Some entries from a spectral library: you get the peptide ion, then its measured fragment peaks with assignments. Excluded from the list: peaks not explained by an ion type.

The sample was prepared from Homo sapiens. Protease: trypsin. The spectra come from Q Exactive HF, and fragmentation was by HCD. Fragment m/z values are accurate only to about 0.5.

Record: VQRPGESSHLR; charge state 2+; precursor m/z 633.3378
157.1;71.8 y_1-H2O,
175.1;63.1 y_1,
211.2;15.9 b_2-NH3,
228.1;26.9 b_2,
384.3;42.0 b_3,
489.7;16.4 b_9^2+,
520.3;41.6 y_9^2+ or b_5-H2O,
599.4;20.5 y_5,
624.2;35.2 p-H2O^2+,
667.3;19.3 b_6,
841.5;24.6 b_8,
882.5;100.0 y_8,
883.5;30.2 y_8 iso1,
978.5;24.6 b_9,
1063.6;25.4 a_10,
1091.4;18.0 b_10
Assignment confidence: confident

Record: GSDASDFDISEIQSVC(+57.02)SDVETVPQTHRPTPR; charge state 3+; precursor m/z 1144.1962
175.1;100.0 y_1,
242.2;21.8 b_3-H2O,
382.2;21.7 y_6^2+,
470.2;38.9 y_4,
545.3;33.0 y_9^2+,
619.2;29.0 b_12^2+,
759.3;59.3 y_13^2+,
992.6;29.8 y_8,
1033.5;33.5 y_18^2+,
1071.6;39.4 b_20^2+,
1089.6;24.4 y_9,
1097.6;23.9 y_19^2+,
1125.6;21.5 y_30^3+,
1154.1;27.5 y_20^2+,
1218.8;45.0 y_21^2+,
1262.2;64.7 y_22^2+,
1318.8;56.2 y_23^2+,
1376.5;42.3 y_24^2+,
1449.8;31.2 y_25^2+
Assignment confidence: confident